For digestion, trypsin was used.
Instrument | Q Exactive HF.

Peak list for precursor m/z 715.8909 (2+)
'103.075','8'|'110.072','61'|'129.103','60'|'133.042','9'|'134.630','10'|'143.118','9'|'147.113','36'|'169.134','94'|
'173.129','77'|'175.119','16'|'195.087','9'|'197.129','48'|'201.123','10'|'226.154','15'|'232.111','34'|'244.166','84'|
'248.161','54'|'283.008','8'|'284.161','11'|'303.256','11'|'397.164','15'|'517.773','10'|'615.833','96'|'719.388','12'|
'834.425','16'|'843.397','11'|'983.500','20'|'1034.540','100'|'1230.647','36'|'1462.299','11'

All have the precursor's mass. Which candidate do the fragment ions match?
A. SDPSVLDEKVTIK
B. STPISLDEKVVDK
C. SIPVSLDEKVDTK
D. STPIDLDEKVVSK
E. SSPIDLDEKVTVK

Candidate C, SIPVSLDEKVDTK. The b and y ion matches total 1 for A, 2 for B, 9 for C, 1 for D and 1 for E.

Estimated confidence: 99%
Identified fragments:
1034.540,y9
615.833,y11++
169.134,PV-CO internal
173.129,a2
129.103,y1-H2O
248.161,y2
197.129,PV internal
147.113,y1
1230.647,y11
834.425,y7
719.388,y6
284.161,PVS internal
517.773,y9++
201.123,b2